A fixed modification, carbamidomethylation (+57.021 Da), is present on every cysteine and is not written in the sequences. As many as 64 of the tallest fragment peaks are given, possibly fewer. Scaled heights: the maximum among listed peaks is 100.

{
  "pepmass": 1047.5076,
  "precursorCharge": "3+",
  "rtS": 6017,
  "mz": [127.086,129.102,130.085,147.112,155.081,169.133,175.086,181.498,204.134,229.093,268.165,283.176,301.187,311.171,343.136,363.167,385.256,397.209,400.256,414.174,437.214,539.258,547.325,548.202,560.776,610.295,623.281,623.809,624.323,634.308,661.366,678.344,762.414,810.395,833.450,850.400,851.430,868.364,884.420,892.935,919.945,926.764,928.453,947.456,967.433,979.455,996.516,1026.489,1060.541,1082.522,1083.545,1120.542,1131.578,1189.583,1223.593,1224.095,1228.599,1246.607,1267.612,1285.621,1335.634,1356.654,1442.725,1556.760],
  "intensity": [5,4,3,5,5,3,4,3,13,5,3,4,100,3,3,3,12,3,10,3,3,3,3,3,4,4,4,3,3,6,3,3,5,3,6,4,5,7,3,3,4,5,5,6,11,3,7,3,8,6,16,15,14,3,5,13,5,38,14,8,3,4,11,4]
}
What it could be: {"GPLENLADHLSDPVNNNAWSYATNFVPGK": "99%"}
PTMs: none | Formula: C140H206N38O45 | Calculated mass: 3139.4999 Da | Mass error: +0.3 ppm | Source protein: Chlorophyll a-b binding protein 8, chloroplastic (CAB8, P27490) | Neutral mass: 3139.501 Da
Marked peaks: a2 (127.086), y1-H2O (129.102), y1-NH3 (130.085), y1 (147.112), b2 (155.081), y2 (204.134), internal-NN (229.093), b3 (268.165), y3-H2O (283.176), y3 (301.187), internal-PVN (311.171), internal-NNN (343.136), internal-TNF (363.167), b4 (397.209), y4 (400.256), internal-NNNA (414.174), internal-LADH (437.214), internal-PVNNN (539.258), y5 (547.325), internal-PVNNNA (610.295), y6 (661.366), b7-NH3 (678.344), y7 (762.414), b8 (810.395), y8 (833.450), b9 (947.456), y9 (996.516), b10 (1060.541), y10 (1083.545)

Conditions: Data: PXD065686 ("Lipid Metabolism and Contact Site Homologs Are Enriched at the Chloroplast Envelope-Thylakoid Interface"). Sample from Lathyrus oleraceus. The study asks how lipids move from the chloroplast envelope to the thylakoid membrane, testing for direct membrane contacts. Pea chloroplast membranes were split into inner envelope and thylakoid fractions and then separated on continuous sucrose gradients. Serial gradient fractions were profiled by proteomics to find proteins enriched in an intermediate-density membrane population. Sample details: material: chloroplast membrane fraction; extract: sucrose gradient membrane fraction, in-gel tryptic digest. The protein sample was treated with trypsin for digestion. Mass spectrometer used: Orbitrap Eclipse.